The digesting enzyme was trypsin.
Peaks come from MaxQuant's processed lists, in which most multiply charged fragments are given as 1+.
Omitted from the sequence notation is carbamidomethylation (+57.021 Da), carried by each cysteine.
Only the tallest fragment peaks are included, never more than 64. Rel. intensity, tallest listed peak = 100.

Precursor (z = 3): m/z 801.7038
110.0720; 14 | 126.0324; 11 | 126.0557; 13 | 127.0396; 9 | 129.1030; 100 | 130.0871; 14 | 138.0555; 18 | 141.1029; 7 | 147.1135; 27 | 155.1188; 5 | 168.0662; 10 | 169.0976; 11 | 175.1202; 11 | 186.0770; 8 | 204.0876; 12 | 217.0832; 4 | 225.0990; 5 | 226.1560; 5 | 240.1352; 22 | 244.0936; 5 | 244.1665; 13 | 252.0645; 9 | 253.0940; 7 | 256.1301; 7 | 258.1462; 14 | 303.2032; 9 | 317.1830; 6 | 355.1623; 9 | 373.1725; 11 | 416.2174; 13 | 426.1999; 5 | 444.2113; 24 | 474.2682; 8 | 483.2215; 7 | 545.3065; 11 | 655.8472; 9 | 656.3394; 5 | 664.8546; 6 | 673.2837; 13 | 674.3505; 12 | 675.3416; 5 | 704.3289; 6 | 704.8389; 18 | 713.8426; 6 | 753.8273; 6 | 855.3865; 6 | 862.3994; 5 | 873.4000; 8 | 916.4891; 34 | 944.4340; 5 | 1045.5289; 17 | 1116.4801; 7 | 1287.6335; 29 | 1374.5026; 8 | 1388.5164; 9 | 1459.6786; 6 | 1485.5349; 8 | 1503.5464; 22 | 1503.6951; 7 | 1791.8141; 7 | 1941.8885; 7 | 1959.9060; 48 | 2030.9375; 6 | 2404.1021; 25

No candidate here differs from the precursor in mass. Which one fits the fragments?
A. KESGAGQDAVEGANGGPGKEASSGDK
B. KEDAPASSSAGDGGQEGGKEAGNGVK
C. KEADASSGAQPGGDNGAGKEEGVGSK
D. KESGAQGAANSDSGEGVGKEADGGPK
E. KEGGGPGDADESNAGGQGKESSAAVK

B fits best.

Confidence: 0.99
Peak annotations:
mz,ion
129.1030,y(1)-H2O
1959.9060,y(22)
916.4891,y(10)
1287.6335,y(14)
147.1135,y(1)
444.2113,b(4)
240.1352,b(2)-H2O
1045.5289,y(11)
130.0871,y(1)-NH3
258.1462,b(2)
416.2174,a(4)
674.3505,y(7)
545.3065,y(6)
169.0976,AP internal
373.1725,b(3)
303.2032,y(3)
355.1623,b(3)-H2O
474.2682,y(5)
873.4000,b(9)
1941.8885,y(22)-H2O
1116.4801,b(12)
256.1301,PAS internal
141.1029,AP-CO internal
1791.8141,y(20)
2030.9375,y(23)
855.3865,b(9)-H2O
1459.6786,y(16)
656.3394,y(7)-H2O
244.0936,AGD internal
426.1999,b(4)-H2O
944.4340,b(10)